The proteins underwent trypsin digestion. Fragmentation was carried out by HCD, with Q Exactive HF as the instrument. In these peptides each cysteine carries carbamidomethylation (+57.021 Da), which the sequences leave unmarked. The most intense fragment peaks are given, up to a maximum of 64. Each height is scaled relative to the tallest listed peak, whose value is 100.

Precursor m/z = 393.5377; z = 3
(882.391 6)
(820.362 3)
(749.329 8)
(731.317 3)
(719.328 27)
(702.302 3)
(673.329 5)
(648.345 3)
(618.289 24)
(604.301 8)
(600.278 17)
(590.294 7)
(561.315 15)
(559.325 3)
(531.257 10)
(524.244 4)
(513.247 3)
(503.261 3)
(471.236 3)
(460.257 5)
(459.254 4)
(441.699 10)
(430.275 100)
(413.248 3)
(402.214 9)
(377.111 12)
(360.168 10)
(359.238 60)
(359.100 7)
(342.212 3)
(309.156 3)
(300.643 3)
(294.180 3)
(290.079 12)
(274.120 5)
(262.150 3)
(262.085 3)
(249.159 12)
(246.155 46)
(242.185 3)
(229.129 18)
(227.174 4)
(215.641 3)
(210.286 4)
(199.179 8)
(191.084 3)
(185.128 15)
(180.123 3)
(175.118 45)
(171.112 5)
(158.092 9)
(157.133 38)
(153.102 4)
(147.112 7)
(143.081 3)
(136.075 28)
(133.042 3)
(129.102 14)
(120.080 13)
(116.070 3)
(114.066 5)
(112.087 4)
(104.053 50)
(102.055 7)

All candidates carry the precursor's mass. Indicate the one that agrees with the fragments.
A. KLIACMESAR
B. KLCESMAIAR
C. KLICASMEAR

B, which is KLCESMAIAR. Matched b and y ion counts: 3 for A, 14 for B and 3 for C.

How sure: high
Matched peaks: 102.055 imm(E), 104.053 imm(M), 112.087 imm(R-NH3), 133.042 imm(C(cam)), 157.133 AI-CO internal, 158.092 y1-NH3+, 175.118 y1+, 180.123 y3++, 185.128 AI internal, 215.641 y4++, 229.129 y2-NH3+, 242.185 b2+, 246.155 y2+, 262.085 CE-CO internal, 274.120 LC internal, 290.079 CE internal, 300.643 b5-H2O++, 342.212 y3-NH3+, 359.100 CES-H2O internal, 359.238 y3+, 377.111 CES internal, 402.214 b3+, 413.248 y4-NH3+, 430.275 y4+, 503.261 a4+, 513.247 b4-H2O+, 531.257 b4+, 561.315 y5+, 590.294 a5+, 600.278 b5-H2O+, 618.289 b5+, 648.345 y6+, 731.317 b6-H2O+, 749.329 b6+, 820.362 b7+